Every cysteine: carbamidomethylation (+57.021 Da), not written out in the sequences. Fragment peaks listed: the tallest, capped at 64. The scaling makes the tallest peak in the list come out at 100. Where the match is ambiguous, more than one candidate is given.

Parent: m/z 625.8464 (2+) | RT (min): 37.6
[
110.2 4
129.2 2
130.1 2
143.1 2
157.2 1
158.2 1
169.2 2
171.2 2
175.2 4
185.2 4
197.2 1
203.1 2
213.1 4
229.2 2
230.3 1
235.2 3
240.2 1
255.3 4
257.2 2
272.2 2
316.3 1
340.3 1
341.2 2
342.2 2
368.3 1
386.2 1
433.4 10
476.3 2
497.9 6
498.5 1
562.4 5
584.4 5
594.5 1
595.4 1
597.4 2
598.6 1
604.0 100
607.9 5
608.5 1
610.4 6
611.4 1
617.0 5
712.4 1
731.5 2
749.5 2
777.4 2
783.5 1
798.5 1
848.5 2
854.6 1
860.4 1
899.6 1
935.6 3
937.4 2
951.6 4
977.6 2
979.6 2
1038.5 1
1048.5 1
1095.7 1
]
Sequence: (+26)-TEEVRPLQPR
Match probability: 0.85
Calculated mass: 1249.6779 Da
Cleavages seen: 6 of 9
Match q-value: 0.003
Order not fixed by the main ion series: V4-R5, P6-Q8
Ion assignments:
175.2,y_1
255.3,y_2-NH3
272.2,y_2
433.4,y_7^2
497.9,y_8^2
562.4,y_9^2
610.4,y_5
611.4,y_5 iso1
617.0,precursor-H2O^2
749.5,y_6-NH3
951.6,a_8

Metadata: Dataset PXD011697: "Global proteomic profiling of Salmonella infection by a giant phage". Species sampled: Salmonella phage SPN3US. Cleavage enzyme: trypsin. Acquisition was done on Orbitrap Fusion Lumos. The fragment scans are low resolution (about ±0.5 m/z).